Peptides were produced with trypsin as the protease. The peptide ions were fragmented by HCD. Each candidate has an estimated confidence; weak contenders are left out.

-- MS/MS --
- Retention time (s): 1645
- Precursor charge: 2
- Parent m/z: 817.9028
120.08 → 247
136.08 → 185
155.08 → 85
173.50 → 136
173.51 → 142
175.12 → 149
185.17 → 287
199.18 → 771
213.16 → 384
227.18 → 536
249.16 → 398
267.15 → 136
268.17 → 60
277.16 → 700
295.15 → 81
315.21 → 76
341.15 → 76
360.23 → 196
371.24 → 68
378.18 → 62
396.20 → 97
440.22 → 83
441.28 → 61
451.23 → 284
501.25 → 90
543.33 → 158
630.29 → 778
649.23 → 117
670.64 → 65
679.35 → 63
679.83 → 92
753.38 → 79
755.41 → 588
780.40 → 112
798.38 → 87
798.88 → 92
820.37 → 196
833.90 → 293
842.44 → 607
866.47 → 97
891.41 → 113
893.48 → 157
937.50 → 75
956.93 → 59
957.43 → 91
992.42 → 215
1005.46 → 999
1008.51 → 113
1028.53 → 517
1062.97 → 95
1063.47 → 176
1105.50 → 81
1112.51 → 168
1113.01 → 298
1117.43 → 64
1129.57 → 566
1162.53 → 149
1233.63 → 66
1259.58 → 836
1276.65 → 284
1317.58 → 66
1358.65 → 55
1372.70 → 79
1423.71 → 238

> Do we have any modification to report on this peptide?
No, there is none to report.

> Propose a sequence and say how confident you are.
1. YLVPGLGDFGDRYY (99%)

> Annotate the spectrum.
501.25 (y3); 820.37 (y6); 992.42 (y8); 1105.50 (y9); 1162.53 (y10); 1259.58 (y11); 630.29 (y11^2); 1358.65 (y12); 679.83 (y12^2); 277.16 (b2); 249.16 (a2); 268.17 (int(PGL)); 440.22 (int(PGLGD)); 120.08 (immonium F); 136.08 (immonium Y)

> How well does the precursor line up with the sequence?
The calculated m/z equals 817.8961; accordingly, the error equals +8.2 ppm.